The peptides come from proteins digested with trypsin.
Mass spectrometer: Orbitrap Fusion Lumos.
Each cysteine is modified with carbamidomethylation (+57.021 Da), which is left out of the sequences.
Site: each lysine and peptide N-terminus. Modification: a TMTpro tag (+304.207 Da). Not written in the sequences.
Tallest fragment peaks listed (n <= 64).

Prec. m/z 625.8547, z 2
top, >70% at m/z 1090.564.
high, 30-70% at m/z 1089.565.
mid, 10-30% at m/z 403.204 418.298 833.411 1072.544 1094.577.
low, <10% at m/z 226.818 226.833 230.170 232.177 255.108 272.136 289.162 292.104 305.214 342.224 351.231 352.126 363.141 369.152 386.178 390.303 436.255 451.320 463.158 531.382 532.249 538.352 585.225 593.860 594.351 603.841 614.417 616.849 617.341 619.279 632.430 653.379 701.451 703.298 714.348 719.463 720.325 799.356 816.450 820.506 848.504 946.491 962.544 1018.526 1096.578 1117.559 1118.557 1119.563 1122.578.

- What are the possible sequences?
  ILTSENNR
Confidence: very strong

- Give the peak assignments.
  y2-NH3 = 272.14, y2 = 289.16, tag ion = 305.21, y3-NH3 = 386.18, a1 = 390.30, y3 = 403.20, b1 = 418.30, b2 = 531.38, y4 = 532.25, b3-H2O = 614.42, precursor-H2O++ = 616.85, precursor-NH3++ = 617.34, y5 = 619.28, b3 = 632.43, b4-H2O = 701.45, y6-NH3 = 703.30, b4 = 719.46, y6 = 720.33, a5 = 820.51, y7 = 833.41, b5 = 848.50, b6 = 962.54

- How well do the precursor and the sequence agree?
  The m/z calculates to 625.8548, so the error is -0.2 ppm.